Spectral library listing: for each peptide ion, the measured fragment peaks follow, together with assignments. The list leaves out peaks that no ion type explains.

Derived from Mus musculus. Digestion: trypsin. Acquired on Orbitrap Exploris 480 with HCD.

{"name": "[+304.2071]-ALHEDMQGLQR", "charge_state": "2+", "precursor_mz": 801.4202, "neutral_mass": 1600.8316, "peakList": [[175.118, 22, "y1+"], [305.213, 11, "intact tag"], [348.255, 36, "a1+"], [376.250, 38, "b1+"], [435.733, 27, "b5++"], [473.281, 20, "y4+"], [489.333, 21, "b2+"], [501.253, 8, "b6++"], [565.284, 8, "b7++"], [593.793, 15, "b8++"], [626.391, 16, "b3+"], [732.378, 100, "y6+"], [847.404, 16, "y7+"], [870.461, 24, "b5+"], [958.434, 9, "y8-H2O+"], [976.450, 12, "y8+"], [1096.479, 9, "y9-NH3+"], [1113.509, 23, "y9+"], [1226.589, 24, "y10+"]]}
Reliability: near certain

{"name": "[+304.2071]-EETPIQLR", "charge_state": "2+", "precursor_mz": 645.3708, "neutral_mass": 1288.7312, "peakList": [[158.092, 21, "y1-NH3+"], [175.118, 100, "y1+"], [271.175, 10, "y2-NH3+"], [288.202, 15, "y2+"], [339.201, 43, "internal-PIQ"], [399.233, 21, "y3-NH3+"], [416.259, 10, "y3+"], [434.256, 17, "b1+"], [563.297, 27, "b2+"], [609.369, 30, "y5-NH3+"], [626.395, 42, "y5+"], [664.344, 75, "b3+"], [727.443, 53, "y6+"], [856.485, 54, "y7+"], [874.481, 28, "b5+"], [1002.538, 13, "b6+"]]}
Reliability: near certain

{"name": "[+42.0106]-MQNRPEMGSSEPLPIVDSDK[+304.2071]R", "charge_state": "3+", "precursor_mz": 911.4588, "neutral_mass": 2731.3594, "peakList": [[175.118, 33, "y1+"], [302.115, 11, "b2+"], [304.213, 67, "y2++"], [405.242, 35, "y4++"], [572.258, 46, "b4+"], [607.418, 37, "y2+"], [617.357, 48, "y8++"], [798.352, 22, "b6+"], [809.477, 15, "y4+"], [924.503, 22, "y5+"], [1023.572, 16, "y6+"], [1073.444, 11, "b9+"], [1142.468, 18, "b10-H2O+"], [1160.474, 22, "b10+"], [1233.706, 79, "y8+"], [1261.525, 48, "a11+"], [1289.521, 100, "b11+"], [1443.846, 15, "y10+"], [1471.660, 40, "a13+"], [1499.653, 19, "b13+"], [1500.654, 20, "b13+ iso1"], [1923.888, 35, "b17+"], [2125.946, 21, "b19+"], [2126.943, 30, "b19+ iso1"]]}
Reliability: near certain

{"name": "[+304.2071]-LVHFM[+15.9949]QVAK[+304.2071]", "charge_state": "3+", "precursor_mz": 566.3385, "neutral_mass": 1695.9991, "peakList": [[120.080, 26, "Imm-F"], [237.133, 5, "internal-VH"], [257.139, 6, "internal-HF-CO"], [276.100, 5, "internal-M[+15.9949]Q"], [285.133, 6, "internal-HF"], [295.110, 7, "internal-FM[+15.9949]"], [305.212, 8, "intact tag"], [327.715, 64, "b3++"], [390.301, 5, "a1+"], [401.249, 23, "b4++"], [418.296, 34, "b1+"], [451.318, 29, "y1+"], [474.766, 22, "b5++"], [489.371, 7, "a2+"], [517.365, 100, "b2+"], [522.355, 64, "y2+"], [538.796, 11, "b6++"], [621.423, 30, "y3+"], [626.428, 15, "a3+"], [654.423, 41, "b3+"], [732.455, 11, "y4-NH3+"], [749.481, 12, "y4+"], [773.495, 6, "a4+"], [801.490, 7, "b4+"], [832.519, 12, "y5-CH4SO+"], [884.530, 4, "b5-CH4SO+"]]}
Reliability: near certain

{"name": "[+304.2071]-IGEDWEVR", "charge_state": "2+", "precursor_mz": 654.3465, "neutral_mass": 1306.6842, "peakList": [[158.092, 8, "y1-NH3+"], [159.091, 14, "Imm-W"], [175.118, 58, "y1+"], [257.160, 18, "y2-NH3+"], [274.186, 64, "y2+"], [305.213, 10, "intact tag"], [390.302, 9, "a1+"], [418.296, 12, "b1+"], [589.307, 100, "y4+"], [604.361, 10, "b3+"], [704.334, 12, "y5+"], [719.386, 45, "b4+"], [890.397, 18, "y7+"], [905.463, 12, "b5+"], [1034.507, 16, "b6+"]]}
Reliability: near certain